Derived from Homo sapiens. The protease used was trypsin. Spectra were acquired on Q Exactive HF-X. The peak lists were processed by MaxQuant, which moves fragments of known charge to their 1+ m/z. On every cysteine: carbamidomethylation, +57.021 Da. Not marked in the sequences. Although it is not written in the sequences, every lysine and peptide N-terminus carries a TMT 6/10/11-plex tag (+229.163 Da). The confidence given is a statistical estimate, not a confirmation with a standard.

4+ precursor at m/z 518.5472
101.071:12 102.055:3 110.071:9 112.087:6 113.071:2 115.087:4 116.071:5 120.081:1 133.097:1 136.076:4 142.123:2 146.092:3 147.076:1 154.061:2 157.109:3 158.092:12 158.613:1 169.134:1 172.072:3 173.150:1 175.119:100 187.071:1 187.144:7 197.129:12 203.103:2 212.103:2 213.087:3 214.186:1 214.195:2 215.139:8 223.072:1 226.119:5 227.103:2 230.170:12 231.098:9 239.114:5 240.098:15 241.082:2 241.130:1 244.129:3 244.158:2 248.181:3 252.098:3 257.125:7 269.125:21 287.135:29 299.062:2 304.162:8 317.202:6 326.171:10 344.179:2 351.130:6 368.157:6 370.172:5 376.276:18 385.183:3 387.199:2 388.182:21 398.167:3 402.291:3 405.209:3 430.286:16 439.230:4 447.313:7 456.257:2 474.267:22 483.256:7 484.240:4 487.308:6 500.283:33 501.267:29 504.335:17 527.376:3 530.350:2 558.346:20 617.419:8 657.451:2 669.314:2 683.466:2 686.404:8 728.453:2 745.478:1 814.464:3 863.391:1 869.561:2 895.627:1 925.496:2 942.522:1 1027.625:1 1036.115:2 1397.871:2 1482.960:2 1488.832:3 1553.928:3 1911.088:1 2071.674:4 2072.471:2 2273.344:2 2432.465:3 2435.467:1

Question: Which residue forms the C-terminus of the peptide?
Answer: Lysine (K)

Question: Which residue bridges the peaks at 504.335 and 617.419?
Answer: gap=113.084; residue=leucine or isoleucine (L/I); residue mass=113.084

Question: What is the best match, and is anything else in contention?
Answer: {"SLQQQQQQQQLQK": "99%"}

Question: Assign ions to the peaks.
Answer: imm(Q) at 101.071; whole tag at 230.170; y2-NH3++ at 244.158; b1 at 317.202; y1 at 376.276; a2 at 402.291; b2 at 430.286; y2-NH3 at 487.308; y2 at 504.335; a3 at 530.350; b3 at 558.346; y3 at 617.419; b4 at 686.404; y4-NH3 at 728.453; y4 at 745.478; b5 at 814.464; b6-NH3 at 925.496; b6 at 942.522

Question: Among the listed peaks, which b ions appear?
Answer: b1, b2, b3, b4, b5 and b6.

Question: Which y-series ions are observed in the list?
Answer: y1, y2, y3 and y4.